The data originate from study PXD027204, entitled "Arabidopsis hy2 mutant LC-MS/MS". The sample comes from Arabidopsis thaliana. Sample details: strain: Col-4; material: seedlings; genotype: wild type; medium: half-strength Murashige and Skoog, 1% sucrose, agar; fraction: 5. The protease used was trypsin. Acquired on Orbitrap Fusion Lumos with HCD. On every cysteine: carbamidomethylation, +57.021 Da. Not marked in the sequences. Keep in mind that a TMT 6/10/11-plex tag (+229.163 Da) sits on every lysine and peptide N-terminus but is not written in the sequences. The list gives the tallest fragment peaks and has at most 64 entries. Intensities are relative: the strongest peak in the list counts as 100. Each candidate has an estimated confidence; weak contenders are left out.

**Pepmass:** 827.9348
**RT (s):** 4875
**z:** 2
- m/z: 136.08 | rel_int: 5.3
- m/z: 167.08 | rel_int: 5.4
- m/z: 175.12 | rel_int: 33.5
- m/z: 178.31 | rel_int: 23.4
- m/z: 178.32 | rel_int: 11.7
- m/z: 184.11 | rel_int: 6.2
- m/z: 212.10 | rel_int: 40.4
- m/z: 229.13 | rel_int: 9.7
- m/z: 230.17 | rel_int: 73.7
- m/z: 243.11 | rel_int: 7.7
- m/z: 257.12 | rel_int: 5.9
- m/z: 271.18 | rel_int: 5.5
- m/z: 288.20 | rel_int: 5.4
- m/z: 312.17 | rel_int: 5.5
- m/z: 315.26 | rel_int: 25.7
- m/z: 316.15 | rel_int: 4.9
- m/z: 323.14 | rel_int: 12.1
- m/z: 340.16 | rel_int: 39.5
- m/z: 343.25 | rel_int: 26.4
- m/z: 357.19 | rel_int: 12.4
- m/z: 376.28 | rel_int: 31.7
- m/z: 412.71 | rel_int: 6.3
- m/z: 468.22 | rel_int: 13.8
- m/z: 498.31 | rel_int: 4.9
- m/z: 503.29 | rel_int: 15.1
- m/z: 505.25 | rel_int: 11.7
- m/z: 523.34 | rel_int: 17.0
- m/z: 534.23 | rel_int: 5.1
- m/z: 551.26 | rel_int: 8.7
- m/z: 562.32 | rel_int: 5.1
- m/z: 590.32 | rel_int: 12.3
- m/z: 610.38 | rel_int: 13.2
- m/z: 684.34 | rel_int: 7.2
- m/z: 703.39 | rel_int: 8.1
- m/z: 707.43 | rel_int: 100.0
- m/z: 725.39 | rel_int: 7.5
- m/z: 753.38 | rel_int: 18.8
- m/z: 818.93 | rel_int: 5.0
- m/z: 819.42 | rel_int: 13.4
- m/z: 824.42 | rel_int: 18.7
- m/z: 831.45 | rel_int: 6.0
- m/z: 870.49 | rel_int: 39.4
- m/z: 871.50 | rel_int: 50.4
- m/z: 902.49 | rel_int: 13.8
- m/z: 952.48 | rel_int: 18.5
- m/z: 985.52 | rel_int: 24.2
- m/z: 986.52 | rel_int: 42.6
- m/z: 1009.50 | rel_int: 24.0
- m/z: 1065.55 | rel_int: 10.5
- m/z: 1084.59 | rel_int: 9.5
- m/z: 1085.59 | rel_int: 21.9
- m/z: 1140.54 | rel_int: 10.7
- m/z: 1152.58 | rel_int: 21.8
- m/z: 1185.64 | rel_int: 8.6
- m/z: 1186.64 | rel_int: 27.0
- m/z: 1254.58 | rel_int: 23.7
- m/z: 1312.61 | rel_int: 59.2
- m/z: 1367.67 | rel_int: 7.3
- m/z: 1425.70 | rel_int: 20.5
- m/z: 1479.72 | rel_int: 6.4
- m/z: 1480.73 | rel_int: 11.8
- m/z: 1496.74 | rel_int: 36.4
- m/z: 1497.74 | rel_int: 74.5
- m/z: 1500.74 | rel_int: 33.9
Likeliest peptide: ICSYAQGMNLLR
Est. probability: 60%
Not ruled out: ICSYAQGMNLIR - 40%
Observed mass: 1653.855 Da
Peak identities, assuming the first: 175.12 -> y1 | 288.20 -> y2 | 703.39 -> y6 | 831.45 -> y7 | 902.49 -> y8 | 1065.55 -> y9 | 1152.58 -> y10 | 1312.61 -> y11 | 343.25 -> b1 | 503.29 -> b2 | 590.32 -> b3 | 753.38 -> b4 | 824.42 -> b5 | 952.48 -> b6 | 1009.50 -> b7 | 1140.54 -> b8 | 1254.58 -> b9 | 1367.67 -> b10 | 271.18 -> y2-17 | 498.31 -> y4-17 | 315.26 -> a1 | 562.32 -> a3 | 725.39 -> a4 | 818.93 -> parent-18^2 | 819.42 -> parent-17^2 | 257.12 -> internal-AQG | 136.08 -> Imm-Y | 230.17 -> tag ion